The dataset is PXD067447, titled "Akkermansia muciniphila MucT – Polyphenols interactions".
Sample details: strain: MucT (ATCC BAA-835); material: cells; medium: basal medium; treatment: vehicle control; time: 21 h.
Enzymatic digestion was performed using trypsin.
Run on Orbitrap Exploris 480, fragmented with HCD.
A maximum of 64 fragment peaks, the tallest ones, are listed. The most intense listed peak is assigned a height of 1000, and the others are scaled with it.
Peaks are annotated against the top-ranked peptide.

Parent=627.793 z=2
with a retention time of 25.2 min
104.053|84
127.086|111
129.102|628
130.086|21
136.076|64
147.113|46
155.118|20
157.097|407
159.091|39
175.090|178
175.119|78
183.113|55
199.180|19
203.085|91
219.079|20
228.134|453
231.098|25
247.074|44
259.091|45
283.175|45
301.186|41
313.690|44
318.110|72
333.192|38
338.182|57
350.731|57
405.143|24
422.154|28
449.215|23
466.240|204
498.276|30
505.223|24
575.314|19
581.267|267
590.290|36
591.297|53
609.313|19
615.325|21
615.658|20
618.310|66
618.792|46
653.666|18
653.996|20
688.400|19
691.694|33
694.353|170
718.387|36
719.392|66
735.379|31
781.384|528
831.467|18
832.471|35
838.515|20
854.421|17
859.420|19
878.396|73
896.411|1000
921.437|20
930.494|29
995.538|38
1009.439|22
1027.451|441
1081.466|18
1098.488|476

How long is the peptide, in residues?
Its length is 11 residues.

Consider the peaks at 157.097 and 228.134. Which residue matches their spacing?
Gap of 71.037 observed, consistent with residue mass 71.037 for alanine (A).

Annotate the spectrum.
[(175.119, "y1+ +R"), (338.182, "y2+ +Y"), (466.240, "y3+ +Q"), (581.267, "y4+ +D"), (694.353, "y5+ +L"), (781.384, "y6+ +S"), (896.411, "y7+ +D"), (1027.451, "y8+ +M"), (1098.488, "y9+ +A"), (157.097, "b2+ +GV"), (228.134, "b3+ +A"), (449.215, "y3-NH3+"), (878.396, "y7-H2O+"), (1009.439, "y8-H2O+"), (505.223, "y8-H2O++"), (1081.466, "y9-NH3+"), (129.102, "a2+"), (618.792, "precursor-H2O++"), (175.090, "internal AM-CO"), (203.085, "internal AM"), (219.079, "internal MD-CO"), (247.074, "internal MD"), (318.110, "internal AMD"), (405.143, "internal AMDS"), (104.053, "imm. M"), (136.076, "imm. Y")]

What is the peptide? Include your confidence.
GVAMDSLDQYR, probability 0.99

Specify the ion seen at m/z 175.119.
m/z 175.119 is assigned as y1+, that is, the last residue (R), charge 1+.